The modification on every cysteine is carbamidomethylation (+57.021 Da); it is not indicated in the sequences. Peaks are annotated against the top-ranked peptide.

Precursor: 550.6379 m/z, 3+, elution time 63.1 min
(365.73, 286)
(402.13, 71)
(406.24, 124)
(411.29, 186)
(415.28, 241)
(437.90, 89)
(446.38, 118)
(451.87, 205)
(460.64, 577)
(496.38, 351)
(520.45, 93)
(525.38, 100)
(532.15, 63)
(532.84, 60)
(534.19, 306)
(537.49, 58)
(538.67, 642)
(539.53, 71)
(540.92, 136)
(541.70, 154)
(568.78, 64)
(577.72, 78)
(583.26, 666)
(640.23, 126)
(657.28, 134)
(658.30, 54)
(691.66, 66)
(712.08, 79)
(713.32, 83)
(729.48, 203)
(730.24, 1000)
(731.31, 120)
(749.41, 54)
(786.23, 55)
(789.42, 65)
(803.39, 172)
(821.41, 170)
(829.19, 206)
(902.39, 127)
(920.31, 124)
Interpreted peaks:
  583.26 y5+
  730.24 y6+ +F
  365.73 y6++
  829.19 y7+ +V
  415.28 y7++
  821.41 b7+
  411.29 b7++
  920.31 b8+ +V
  460.64 b8++
  534.19 b9++ +F
  577.72 b10++ +S
  691.66 b12++ +NN
  749.41 b13++ +D
  713.32 y6-NH3+
  406.24 y7-H2O++
  803.39 b7-H2O+
  402.13 b7-H2O++
  451.87 b8-H2O++
  525.38 b9-H2O++
  568.78 b10-H2O++
  496.38 y4+ or y8++
  731.31 y6+ iso1
Peptide: EK(+6)PLALYVFSNNDK(+6), 0.99
Calculated mass: 1648.8863 Da
Bond coverage: 6 of 13
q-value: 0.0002
Protein: Aldehyde dehydrogenase, dimeric NADP-preferring (Aldh3a1, P47739)
Protein positions: 359-372
Order taken from the database: E1-Y7

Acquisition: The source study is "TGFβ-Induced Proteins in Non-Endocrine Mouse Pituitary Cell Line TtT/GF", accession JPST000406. The sample under study is from Mus musculus. Conditions of this sample: strain: TtT/GF; material: cultured cells; silac mix: vehicle (light) and SB431542 TGFβ receptor I inhibitor (heavy); fraction: fraction 10. The protease used was trypsin. Acquired on LTQ Orbitrap. Fragment masses are of low resolution, good to about 0.5 m/z.